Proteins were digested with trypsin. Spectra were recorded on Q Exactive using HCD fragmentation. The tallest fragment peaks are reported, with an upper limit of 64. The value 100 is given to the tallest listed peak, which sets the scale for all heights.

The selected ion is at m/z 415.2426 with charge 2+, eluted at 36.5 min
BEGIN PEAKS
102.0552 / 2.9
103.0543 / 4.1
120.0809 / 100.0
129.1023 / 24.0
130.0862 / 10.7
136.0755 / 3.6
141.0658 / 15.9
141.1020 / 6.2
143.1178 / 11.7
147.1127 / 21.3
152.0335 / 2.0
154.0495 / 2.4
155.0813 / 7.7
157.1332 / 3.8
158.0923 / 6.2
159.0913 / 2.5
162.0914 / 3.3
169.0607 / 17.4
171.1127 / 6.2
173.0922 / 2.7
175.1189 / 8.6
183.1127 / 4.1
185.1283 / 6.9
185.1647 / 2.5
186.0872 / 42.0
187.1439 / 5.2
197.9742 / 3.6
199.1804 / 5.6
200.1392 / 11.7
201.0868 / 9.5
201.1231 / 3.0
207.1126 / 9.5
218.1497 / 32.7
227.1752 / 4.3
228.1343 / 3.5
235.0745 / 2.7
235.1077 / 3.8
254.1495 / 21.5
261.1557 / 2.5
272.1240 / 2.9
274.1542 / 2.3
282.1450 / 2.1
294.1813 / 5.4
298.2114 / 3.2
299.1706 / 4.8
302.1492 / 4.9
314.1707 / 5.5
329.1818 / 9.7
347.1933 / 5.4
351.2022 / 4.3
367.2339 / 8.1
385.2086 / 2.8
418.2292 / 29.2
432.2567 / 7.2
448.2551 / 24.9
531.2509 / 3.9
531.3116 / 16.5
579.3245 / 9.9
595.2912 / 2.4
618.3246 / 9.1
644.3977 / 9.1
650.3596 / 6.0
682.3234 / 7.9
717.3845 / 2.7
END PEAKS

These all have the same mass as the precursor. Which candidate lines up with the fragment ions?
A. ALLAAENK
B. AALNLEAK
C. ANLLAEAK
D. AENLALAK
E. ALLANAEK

Selected: C, ANLLAEAK.

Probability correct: 0.99
Annotation: 102.0552 imm(E) | 129.1023 y1-H2O | 130.0862 y1-NH3 | 147.1127 y1 | 158.0923 a2 | 169.0607 b2-NH3 | 186.0872 b2 | 200.1392 y2-H2O | 201.1231 y2-NH3 | 218.1497 y2 | 272.1240 AEA internal | 282.1450 b3-NH3 | 298.2114 LLA internal | 299.1706 b3 | 314.1707 LAE internal | 329.1818 y3-H2O | 347.1933 y3 | 385.2086 LAEA internal | 418.2292 y4 | 531.3116 y5 | 644.3977 y6